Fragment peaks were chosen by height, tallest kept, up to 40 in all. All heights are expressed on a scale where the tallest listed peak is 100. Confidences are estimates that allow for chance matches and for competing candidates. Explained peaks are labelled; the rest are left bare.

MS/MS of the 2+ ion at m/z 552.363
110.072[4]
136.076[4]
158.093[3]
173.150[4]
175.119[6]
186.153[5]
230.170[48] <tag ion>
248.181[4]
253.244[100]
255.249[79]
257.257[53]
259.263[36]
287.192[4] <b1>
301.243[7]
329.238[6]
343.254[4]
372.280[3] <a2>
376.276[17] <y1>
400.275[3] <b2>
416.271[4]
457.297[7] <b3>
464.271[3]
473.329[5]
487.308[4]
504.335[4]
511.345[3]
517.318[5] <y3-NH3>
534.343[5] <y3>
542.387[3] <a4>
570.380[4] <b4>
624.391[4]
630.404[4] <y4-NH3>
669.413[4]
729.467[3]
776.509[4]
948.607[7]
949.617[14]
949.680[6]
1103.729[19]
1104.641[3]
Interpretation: (tmt)-GLGIGTK(tmt) (fairly confident)
Modified residues: a TMT 6/10/11-plex tag on the N-terminus and a TMT 6/10/11-plex tag on K7; Molecular formula: C44[13C]8H92N10[15N]2O13; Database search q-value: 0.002; From protein: N-acetyltransferase domain-containing protein (KIW84_020038, A0A9D4Y4B2); Order taken from the database: G5-T6

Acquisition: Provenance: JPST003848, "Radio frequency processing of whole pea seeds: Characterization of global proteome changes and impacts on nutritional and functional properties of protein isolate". Sample species: Lathyrus oleraceus subsp. oleraceus. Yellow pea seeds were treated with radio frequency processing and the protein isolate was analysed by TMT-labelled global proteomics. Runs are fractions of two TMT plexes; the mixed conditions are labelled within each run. Conditions of this sample: material: seed protein isolate. Enzyme used for proteolysis: trypsin. The spectra were recorded on Q Exactive.